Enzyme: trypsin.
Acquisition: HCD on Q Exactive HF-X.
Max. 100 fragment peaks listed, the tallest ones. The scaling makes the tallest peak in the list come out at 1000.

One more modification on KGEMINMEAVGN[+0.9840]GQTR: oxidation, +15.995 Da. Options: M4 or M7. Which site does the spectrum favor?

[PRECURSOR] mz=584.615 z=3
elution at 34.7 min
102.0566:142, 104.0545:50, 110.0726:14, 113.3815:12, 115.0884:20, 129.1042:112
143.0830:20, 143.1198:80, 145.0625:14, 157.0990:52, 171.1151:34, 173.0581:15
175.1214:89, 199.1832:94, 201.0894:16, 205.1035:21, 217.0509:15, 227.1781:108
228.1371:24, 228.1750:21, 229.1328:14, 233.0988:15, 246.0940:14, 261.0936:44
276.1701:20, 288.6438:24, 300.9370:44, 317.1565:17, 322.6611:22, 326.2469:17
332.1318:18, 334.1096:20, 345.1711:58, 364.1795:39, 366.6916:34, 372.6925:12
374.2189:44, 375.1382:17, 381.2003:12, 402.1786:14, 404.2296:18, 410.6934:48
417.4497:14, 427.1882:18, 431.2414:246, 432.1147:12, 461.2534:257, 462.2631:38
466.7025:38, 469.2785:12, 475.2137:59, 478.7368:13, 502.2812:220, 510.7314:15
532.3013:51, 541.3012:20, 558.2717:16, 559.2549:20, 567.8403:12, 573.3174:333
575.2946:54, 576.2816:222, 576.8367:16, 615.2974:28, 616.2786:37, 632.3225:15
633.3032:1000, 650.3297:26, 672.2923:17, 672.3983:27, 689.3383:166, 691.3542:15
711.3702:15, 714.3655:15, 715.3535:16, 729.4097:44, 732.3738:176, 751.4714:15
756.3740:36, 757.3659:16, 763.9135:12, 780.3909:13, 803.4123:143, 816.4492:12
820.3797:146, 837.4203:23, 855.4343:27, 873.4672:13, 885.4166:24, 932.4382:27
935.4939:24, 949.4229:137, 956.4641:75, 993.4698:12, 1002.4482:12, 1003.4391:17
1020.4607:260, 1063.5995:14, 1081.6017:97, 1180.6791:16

Site: M4. Peptide: KGEM[+15.9949]INMEAVGN[+0.9840]GQTR. M4 accounts for b_6++ at 345.1711, b_5 at 575.2946 and b_6 at 689.3383, which M7 cannot do.

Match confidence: 99%
Fragment annotation:
y_6: 633.3032
b_9: 1020.4607
y_4: 461.2534
y_5: 576.2816
y_7: 732.3738
b_6: 689.3383
b_7: 820.3797
y_8: 803.4123
immonium E: 102.0566
b_8: 949.4229
internal VG-CO: 129.1042
y_1: 175.1214
internal AV-CO: 143.1198
b_9-CH4SO: 956.4641
b_8++: 475.2137
b_6++: 345.1711
b_5: 575.2946
internal VG: 157.0990
immonium M: 104.0545
b_7++: 410.6934
internal ME: 261.0936
b_8-NH3++: 466.7025
y_6-NH3: 616.2786
internal AV: 171.1151
y_7++: 366.6916
y_6-H2O: 615.2974
internal IN: 228.1371
y_5++: 288.6438
y_5-NH3: 559.2549
y_2: 276.1701
internal GEM[+15.9949]: 334.1096
internal MEA: 332.1318
y_3: 404.2296
y_6++: 317.1565
internal NME: 375.1382
b_9-NH3: 1003.4391
y_5-H2O: 558.2717
internal EA: 201.0894
y_7-NH3: 715.3535
b_9++: 510.7314
internal GN[+0.9840]: 173.0581
internal ME-CO: 233.0988
y_7-H2O: 714.3655
internal GN[+0.9840]-CO: 145.0625
internal NM: 246.0940
b_7-NH3++: 402.1786
b_9-H2O: 1002.4482